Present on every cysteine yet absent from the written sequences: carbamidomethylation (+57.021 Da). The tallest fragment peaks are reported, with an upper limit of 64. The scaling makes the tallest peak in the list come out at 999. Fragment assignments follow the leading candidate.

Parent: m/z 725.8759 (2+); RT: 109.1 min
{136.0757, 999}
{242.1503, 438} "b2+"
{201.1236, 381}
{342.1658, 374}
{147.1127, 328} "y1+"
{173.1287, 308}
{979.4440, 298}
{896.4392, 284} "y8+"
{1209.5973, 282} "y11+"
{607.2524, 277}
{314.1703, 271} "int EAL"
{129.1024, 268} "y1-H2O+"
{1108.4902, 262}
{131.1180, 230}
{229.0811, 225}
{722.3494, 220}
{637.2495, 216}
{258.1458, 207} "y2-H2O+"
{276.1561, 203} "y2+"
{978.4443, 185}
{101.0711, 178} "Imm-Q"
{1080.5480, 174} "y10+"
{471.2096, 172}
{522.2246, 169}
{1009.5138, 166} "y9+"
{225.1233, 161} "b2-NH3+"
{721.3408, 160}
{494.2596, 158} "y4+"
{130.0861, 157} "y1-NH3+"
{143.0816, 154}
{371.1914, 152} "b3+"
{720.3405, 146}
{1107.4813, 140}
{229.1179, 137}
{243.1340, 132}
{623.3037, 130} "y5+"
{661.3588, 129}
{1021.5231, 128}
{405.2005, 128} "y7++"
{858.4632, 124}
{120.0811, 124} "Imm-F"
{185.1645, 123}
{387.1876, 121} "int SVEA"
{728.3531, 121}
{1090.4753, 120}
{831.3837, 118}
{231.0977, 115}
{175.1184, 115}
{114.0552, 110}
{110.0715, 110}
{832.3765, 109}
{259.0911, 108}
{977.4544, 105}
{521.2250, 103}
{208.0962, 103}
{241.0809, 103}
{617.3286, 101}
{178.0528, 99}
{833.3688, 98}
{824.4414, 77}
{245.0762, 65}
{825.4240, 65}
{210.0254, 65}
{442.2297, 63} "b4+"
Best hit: LQEALSSVEAFEK (99%)
Mods: none; Formula: C64H103N15O23; Calculated mass: 1449.7351 Da; Mass error: +1.5 ppm; Intensity explained: 34%; Cleavages seen: 9 of 12; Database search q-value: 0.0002; Protein: Trafficking protein particle complex subunit 10 (Trappc10, Q3TLI0); Protein positions: 444-456; Species: Mus musculus

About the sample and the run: Organism of origin: Mus musculus. Recorded for this sample: material: whole brain lysate immunoprecipitate; treatment: control IgG IP; extract: gel plug in-gel tryptic digest. The proteins were cleaved with trypsin. Fragmentation was carried out by HCD, with Q Exactive Plus as the instrument.